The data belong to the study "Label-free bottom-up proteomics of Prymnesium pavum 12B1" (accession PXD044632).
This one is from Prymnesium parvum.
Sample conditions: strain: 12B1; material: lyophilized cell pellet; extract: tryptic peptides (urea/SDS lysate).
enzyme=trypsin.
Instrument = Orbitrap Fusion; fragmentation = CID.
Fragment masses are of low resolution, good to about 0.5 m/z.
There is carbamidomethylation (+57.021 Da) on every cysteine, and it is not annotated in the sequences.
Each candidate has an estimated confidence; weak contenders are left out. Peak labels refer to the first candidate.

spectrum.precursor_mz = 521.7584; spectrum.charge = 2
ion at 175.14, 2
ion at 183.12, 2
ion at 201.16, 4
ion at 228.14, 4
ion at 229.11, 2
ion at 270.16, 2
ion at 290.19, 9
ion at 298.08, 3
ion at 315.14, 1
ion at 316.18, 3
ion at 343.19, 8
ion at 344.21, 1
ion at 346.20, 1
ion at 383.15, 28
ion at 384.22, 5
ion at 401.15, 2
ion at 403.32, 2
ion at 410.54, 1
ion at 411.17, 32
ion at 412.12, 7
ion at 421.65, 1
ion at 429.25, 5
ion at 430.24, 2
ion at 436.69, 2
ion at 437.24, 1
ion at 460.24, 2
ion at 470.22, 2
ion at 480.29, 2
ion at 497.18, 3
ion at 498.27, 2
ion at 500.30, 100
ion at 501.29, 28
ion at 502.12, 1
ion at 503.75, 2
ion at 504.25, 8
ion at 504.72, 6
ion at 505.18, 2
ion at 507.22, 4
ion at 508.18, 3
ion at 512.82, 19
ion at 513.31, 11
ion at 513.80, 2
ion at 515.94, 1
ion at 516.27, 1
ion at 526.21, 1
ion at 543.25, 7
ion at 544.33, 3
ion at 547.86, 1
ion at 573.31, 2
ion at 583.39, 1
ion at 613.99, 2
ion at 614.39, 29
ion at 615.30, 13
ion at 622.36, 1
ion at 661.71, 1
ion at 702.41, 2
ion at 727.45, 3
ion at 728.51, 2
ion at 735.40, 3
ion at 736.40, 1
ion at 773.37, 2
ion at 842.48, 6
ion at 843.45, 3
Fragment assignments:
y1+: 175.14
b2+: 201.16
y2+: 290.19
b3-H2O+: 298.08
b3+: 316.18
b4-H2O+: 411.17
b4-H2O+ M+1: 412.12
b4+: 429.25
b4+ M+1: 430.24
y4+: 500.30
y4+ M+1: 501.29
precursor-H2O++: 512.82
b5+: 543.25
b5+ M+1: 544.33
y5+: 614.39
y5+ M+1: 615.30
y6+: 727.45
y6+ M+1: 728.51
b7-H2O+: 735.40
y7+: 842.48
y7+ M+1: 843.45
Sequence: EADLNPIDR (0.99)
Mods: none
Chemical formula: C43H71N13O17
Mass error: -6.6 ppm
Explained intensity: 68%
Bond coverage: 6 of 8
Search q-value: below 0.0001
Order not shown by the fragments: E1-A2, P6-I7